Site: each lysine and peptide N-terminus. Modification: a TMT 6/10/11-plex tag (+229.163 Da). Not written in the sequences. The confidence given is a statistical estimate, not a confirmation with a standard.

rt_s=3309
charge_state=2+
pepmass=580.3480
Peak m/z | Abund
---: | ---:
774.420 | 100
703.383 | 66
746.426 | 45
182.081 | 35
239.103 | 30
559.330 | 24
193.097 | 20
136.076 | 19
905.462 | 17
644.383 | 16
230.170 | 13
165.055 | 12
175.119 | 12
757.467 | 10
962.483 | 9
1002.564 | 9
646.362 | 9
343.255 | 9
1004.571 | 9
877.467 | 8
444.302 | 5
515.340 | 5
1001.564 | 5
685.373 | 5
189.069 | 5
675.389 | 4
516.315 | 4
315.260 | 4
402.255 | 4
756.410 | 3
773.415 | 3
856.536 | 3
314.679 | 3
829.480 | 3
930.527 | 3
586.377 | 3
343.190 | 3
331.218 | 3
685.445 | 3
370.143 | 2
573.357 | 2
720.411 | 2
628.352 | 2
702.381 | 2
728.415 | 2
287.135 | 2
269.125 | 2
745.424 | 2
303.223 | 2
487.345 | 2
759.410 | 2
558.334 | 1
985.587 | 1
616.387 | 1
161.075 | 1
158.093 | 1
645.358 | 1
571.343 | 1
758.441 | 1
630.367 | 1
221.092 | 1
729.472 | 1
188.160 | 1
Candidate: TALELVER, 90%
Elemental formula: C48[13C]4H91N12[15N]O16 | Calculated mass: 1158.6811 Da | Precursor error: +0.3 ppm | Cleavages seen: 7 of 7 | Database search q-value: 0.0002 | From protein: Zinc finger protein swm (swm, Q9VIV2) | Taxon: Drosophila melanogaster | Measured neutral mass: 1158.681 Da | Residues the ladder does not order: none
Peaks accounted for:
158.093  y1-NH3
175.119  y1
230.170  cleaved tag
287.135  y2-NH3
303.223  a1
331.218  b1
402.255  b2
487.345  a3
515.340  b3
516.315  y4
571.343  p-H2O²⁺
616.387  a4
644.383  b4
645.358  y5
729.472  a5
757.467  b5
758.441  y6
829.480  y7
856.536  b6
985.587  b7

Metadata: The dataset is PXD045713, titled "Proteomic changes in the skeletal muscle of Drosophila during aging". Derived from Drosophila melanogaster. The proteins underwent trypsin digestion. Note that the data were acquired on Orbitrap Fusion with HCD fragmentation.